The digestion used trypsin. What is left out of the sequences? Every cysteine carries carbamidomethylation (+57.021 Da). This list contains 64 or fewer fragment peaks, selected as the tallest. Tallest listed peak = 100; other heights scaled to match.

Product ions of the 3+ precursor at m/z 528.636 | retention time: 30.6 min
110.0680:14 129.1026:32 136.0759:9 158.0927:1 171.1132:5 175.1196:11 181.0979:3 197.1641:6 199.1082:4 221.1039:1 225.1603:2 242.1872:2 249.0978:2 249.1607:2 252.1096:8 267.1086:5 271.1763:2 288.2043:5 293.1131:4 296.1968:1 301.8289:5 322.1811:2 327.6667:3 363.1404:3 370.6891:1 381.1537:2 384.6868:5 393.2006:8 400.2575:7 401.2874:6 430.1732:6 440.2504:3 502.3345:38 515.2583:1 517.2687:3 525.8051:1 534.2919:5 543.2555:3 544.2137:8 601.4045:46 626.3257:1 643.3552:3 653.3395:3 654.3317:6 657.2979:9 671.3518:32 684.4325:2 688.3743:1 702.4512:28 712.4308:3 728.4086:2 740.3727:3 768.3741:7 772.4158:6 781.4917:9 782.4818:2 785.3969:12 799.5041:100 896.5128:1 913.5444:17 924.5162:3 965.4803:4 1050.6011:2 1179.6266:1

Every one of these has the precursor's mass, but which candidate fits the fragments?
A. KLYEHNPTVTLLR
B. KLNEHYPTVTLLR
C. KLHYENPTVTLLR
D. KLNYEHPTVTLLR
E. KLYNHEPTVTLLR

Option A.

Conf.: confident, 99%
Annotated peaks: 136.08 immonium Y | 158.09 y1-NH3+ | 171.11 internal-PT-CO | 175.12 y1+ | 181.10 internal-PT-H2O | 199.11 internal-PT | 225.16 b2-NH3+ | 242.19 b2+ | 249.10 internal-EH-H2O | 252.11 internal-HN | 267.11 internal-EH | 271.18 y2-NH3+ | 288.20 y2+ | 293.11 internal-YE | 327.67 b5-NH3++ | 363.14 internal-EHN-H2O | 381.15 internal-EHN | 384.69 b6-NH3++ | 393.20 b6++ | 400.26 y7++ | 401.29 y3+ | 430.17 internal-YEH | 502.33 y4+ | 517.27 b4-NH3+ | 525.81 y9++ | 534.29 b4+ | 543.26 internal-LYEH | 544.21 internal-YEHN | 601.40 y5+ | 643.36 a5+ | 653.34 b5-H2O+ | 654.33 b5-NH3+ | 671.35 b5+ | 684.43 y6-H2O+ | 702.45 y6+ | 728.41 y12++ | 768.37 b6-NH3+ | 781.49 y7-H2O+ | 782.48 y7-NH3+ | 785.40 b6+ | 799.50 y7+ | 896.51 y8-NH3+ | 913.54 y8+ | 965.48 b8-H2O+ | 1050.60 y9+ | 1179.63 y10+